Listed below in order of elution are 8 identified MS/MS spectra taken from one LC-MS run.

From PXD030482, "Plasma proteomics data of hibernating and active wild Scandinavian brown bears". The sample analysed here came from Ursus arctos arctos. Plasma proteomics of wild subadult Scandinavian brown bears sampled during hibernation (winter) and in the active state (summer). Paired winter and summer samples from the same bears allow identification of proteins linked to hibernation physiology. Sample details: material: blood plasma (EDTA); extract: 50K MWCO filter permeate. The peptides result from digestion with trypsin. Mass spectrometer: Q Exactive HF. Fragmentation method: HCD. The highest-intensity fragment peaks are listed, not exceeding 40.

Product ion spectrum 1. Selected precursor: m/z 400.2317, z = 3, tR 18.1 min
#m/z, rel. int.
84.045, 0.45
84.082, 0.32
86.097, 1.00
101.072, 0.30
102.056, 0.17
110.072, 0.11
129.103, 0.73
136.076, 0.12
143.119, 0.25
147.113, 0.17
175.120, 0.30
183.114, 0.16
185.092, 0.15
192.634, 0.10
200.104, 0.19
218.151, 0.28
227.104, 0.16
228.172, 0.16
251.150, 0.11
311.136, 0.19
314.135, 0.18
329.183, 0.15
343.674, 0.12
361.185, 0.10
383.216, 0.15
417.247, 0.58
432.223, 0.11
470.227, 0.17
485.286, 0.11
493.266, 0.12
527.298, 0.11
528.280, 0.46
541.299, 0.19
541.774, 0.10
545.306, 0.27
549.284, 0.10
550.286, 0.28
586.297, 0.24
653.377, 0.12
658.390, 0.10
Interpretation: VKSPELQAQAK
ID confidence: firm, 99%
Competing matches: nothing close
Chemical formula: C52H91N15O17
Ion assignments:
mz,ion
147.11,y1
218.15,y2
417.25,y4
545.31,y5
658.39,y6
228.17,b2
541.30,b5
129.10,y1-18
329.18,y3-17
528.28,y5-17
383.22,b7-17(2+)
314.14,internal SPE
84.05,imm(E-18)
84.08,imm(K-17)
86.10,imm(L/I)
101.07,imm(Q)
102.06,imm(E)

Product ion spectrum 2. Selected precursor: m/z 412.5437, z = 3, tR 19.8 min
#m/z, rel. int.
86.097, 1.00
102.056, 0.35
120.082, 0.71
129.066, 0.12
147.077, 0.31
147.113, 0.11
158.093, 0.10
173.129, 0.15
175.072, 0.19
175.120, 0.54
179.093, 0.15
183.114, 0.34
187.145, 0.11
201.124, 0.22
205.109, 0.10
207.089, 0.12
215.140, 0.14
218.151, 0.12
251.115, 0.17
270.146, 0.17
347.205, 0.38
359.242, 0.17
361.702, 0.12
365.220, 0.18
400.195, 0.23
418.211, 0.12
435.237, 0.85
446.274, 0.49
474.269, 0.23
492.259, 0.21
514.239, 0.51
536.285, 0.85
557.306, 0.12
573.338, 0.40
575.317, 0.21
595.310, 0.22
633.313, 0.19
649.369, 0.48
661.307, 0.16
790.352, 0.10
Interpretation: RNENFEVTAR
ID confidence: firm, 99%
Competing matches: nothing close
Chemical formula: C51H82N18O18
Ion assignments:
mz,ion
175.12,y1
347.21,y3
446.27,y4
575.32,y5
400.20,b3
514.24,b4
661.31,b5
790.35,b6
158.09,y1-17
557.31,y5-18
633.31,a5
102.06,imm(E)
120.08,imm(F)

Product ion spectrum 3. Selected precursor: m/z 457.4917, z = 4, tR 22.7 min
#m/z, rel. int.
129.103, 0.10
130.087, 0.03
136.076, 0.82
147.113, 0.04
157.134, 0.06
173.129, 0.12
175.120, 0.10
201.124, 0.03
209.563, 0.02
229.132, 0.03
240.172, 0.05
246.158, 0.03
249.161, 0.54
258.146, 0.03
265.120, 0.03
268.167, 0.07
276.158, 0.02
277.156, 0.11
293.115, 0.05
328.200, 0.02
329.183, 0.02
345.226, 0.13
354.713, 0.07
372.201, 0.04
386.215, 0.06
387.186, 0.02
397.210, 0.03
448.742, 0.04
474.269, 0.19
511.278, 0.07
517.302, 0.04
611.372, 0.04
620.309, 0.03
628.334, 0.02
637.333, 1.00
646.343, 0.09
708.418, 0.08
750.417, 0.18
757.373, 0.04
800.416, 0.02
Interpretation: SIQVTYNPSEPPKPNR
ID confidence: good, 90%
Competing matches: nothing close
Chemical formula: C80H127N23O26
Ion assignments:
mz,ion
175.12,y1
386.22,y3
708.42,y6
354.71,y6(2+)
511.28,y9(2+)
201.12,b2
329.18,b3
173.13,a2
136.08,imm(Y)

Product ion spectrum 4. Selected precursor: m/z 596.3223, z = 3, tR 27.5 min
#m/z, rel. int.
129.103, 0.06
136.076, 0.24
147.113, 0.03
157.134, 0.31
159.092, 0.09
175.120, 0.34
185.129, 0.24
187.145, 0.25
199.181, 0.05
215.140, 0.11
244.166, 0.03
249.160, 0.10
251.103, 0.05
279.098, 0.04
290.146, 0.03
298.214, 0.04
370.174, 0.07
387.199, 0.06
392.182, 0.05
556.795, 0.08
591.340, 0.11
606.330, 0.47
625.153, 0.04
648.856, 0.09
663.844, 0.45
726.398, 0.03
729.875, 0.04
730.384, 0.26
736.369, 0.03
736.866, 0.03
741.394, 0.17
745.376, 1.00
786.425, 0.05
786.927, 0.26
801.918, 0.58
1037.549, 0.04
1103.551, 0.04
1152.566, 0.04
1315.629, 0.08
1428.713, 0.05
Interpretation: ALIYDVNTRPSGIPDR
ID confidence: firm, 99%
Competing matches: nothing close
Chemical formula: C78H127N23O25
Ion assignments:
mz,ion
175.12,y1
290.15,y2
387.20,y3
741.39,y7
556.80,y10(2+)
606.33,y11(2+)
663.84,y12(2+)
745.38,y13(2+)
801.92,y14(2+)
185.13,b2
298.21,b3
370.17,y3-17
736.37,y13-18(2+)
736.87,y13-17(2+)
157.13,a2
251.10,internal YD-28
279.10,internal YD
392.18,internal IYD
136.08,imm(Y)

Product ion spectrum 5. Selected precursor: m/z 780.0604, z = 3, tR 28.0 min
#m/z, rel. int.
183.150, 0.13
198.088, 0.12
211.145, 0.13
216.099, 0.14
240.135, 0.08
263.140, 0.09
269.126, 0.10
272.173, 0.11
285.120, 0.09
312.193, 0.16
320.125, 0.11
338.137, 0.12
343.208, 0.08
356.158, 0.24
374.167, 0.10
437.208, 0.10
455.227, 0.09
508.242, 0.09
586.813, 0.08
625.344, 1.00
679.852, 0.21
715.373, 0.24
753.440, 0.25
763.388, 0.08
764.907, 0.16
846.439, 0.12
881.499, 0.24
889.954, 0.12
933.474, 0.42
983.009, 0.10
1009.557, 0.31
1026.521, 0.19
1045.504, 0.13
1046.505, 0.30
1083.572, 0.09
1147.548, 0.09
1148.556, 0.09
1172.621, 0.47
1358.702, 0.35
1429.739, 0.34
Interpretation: ASQSVSSYVAWYQQKPGQAPR
ID confidence: firm, 99%
Competing matches: nothing close
Chemical formula: C104H156N30O32
Ion assignments:
mz,ion
272.17,y2
343.21,y3
625.34,y6
753.44,y7
881.50,y8
1009.56,y9
1172.62,y10
586.81,y10(2+)
1358.70,y11
679.85,y11(2+)
1429.74,y12
715.37,y12(2+)
764.91,y13(2+)
846.44,y14(2+)
889.95,y15(2+)
933.47,y16(2+)
983.01,y17(2+)
1026.52,y18(2+)
374.17,b4
269.13,b3-18
356.16,b4-18
455.23,b5-18
198.09,internal SQ-18
216.10,internal SQ
263.14,internal YV
320.13,internal SSY-18
338.14,internal SSY

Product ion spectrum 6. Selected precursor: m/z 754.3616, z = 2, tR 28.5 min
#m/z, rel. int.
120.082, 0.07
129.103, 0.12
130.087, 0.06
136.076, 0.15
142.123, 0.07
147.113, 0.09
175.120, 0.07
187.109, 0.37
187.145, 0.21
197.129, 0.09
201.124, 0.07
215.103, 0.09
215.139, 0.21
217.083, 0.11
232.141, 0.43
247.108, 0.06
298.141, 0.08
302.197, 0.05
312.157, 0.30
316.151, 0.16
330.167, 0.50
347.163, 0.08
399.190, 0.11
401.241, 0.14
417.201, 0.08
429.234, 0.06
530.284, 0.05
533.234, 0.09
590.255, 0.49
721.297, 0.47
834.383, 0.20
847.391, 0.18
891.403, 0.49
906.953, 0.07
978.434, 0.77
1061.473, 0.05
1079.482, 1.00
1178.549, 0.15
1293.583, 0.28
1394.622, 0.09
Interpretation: ITDVTSGLMGGEDGR
ID confidence: firm, 99%
Competing matches: nothing close
Chemical formula: C60H102N18O25S
Ion assignments:
mz,ion
175.12,y1
232.14,y2
533.23,y5
590.26,y6
721.30,y7
834.38,y8
891.40,y9
978.43,y10
1079.48,y11
1178.55,y12
1293.58,y13
1394.62,y14
215.14,b2
330.17,b3
429.23,b4
530.28,b5
1061.47,y11-18
197.13,b2-18
312.16,b3-18
187.15,a2
401.24,a4
187.11,internal DV-28
201.12,internal VT
215.10,internal DV
217.08,internal TD
298.14,internal TDV-18
316.15,internal TDV
417.20,internal TDVT

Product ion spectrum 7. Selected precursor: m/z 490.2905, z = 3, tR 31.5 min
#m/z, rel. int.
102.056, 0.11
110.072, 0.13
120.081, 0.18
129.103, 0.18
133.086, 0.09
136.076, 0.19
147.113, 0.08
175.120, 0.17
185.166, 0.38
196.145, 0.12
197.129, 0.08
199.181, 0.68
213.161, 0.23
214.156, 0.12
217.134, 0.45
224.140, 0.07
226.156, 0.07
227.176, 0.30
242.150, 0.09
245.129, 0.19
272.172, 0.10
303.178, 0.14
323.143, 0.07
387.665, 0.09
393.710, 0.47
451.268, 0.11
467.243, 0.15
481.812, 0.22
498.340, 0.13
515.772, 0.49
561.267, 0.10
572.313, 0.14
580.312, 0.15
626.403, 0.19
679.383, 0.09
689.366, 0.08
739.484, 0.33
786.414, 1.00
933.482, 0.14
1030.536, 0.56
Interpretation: LLVLPFPKEEQR
ID confidence: firm, 99%
Competing matches: nothing close
Chemical formula: C69H113N17O18
Ion assignments:
mz,ion
175.12,y1
303.18,y2
561.27,y4
689.37,y5
786.41,y6
393.71,y6(2+)
933.48,y7
467.24,y7(2+)
1030.54,y8
515.77,y8(2+)
572.31,y9(2+)
227.18,b2
199.18,a2
185.17,internal LV-28
213.16,internal LV
217.13,internal PF-28
226.16,internal PK
245.13,internal PF
102.06,imm(E)
120.08,imm(F)

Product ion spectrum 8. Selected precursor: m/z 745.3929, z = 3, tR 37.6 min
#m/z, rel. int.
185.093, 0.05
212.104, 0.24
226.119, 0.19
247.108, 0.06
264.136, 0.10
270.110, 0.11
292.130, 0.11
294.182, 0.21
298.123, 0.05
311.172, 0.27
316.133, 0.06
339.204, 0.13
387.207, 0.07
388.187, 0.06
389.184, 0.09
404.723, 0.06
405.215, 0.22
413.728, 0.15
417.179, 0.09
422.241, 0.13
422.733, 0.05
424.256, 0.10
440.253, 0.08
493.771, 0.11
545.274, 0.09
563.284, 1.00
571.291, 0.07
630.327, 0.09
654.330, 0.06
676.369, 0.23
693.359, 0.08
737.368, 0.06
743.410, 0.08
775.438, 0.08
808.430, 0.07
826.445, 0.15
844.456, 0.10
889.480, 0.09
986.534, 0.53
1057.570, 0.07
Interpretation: QYLPQLTMTTAPNVLPGDFK
ID confidence: firm, 99%
Competing matches: nothing close
Chemical formula: C102H160N24O30S
Ion assignments:
mz,ion
294.18,y2
563.28,y5
676.37,y6
775.44,y7
889.48,y8
986.53,y9
493.77,y9(2+)
1057.57,y10
292.13,b2
405.22,b3
630.33,b5
743.41,b6
844.46,b7
545.27,y5-18
387.21,b3-18
388.19,b3-17
826.45,b7-18
264.14,a2
212.10,internal PN
226.12,internal PQ
270.11,internal PGD
311.17,internal PNV
339.20,internal LPQ
417.18,internal PGDF
424.26,internal PNVL
440.25,internal PQLT
571.29,internal PQLTM